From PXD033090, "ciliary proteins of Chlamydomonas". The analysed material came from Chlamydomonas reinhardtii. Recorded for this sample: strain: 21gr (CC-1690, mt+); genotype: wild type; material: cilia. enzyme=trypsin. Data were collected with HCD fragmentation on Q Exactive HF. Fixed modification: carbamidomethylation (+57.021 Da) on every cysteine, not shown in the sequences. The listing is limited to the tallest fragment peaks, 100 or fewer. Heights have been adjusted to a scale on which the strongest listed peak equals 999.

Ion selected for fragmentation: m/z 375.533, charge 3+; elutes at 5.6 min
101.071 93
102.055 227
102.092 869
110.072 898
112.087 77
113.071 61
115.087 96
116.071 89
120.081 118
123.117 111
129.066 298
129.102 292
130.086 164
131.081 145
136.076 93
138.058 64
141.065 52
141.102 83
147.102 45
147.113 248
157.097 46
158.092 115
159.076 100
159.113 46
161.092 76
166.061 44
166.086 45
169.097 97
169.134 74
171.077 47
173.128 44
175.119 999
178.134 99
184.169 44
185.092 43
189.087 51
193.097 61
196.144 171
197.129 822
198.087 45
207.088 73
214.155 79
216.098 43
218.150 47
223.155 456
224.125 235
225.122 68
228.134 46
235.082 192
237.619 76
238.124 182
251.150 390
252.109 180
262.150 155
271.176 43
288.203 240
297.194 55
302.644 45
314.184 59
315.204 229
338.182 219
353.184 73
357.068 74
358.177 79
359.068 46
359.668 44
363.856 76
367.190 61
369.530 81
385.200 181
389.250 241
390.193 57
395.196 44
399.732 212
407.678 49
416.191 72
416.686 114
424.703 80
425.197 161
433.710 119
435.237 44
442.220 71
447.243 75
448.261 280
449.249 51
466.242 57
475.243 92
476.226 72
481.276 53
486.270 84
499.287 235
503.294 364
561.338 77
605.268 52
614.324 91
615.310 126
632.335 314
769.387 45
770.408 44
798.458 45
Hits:
1. QINHENTLR, 0.99
Modifications: none | Elemental formula: C46H77N17O16 | Calculated mass: 1123.5734 Da | Intensity explained: 36% | Cleavages seen: 7 of 8 | Protein: Uncharacterized protein (CHLRE_12g531800v5, A8IVW2) | Position in protein: 35-43 | Measured neutral mass: 1123.577 Da
Matched peaks: 101.07: a1 | 102.06: imm E | 110.07: imm H | 112.09: imm R-NH3 | 158.09: y1-NH3 | 175.12: y1 | 214.16: a2 | 225.12: b2-NH3 | 238.12: b4-H2O²⁺ | 271.18: y2-NH3 | 288.20: y2 | 302.64: b5-H2O²⁺ | 338.18: b3-H2O | 359.67: b6-H2O²⁺ | 369.53: precursor-H2O³⁺ | 385.20: y6²⁺ | 389.25: y3 | 433.71: y7-NH3²⁺ | 442.22: y7²⁺ | 475.24: b4-H2O | 476.23: b4-NH3 | 486.27: y4-NH3 | 503.29: y4 | 605.27: b5-NH3 | 614.32: y5-H2O | 615.31: y5-NH3 | 632.34: y5 | 769.39: y6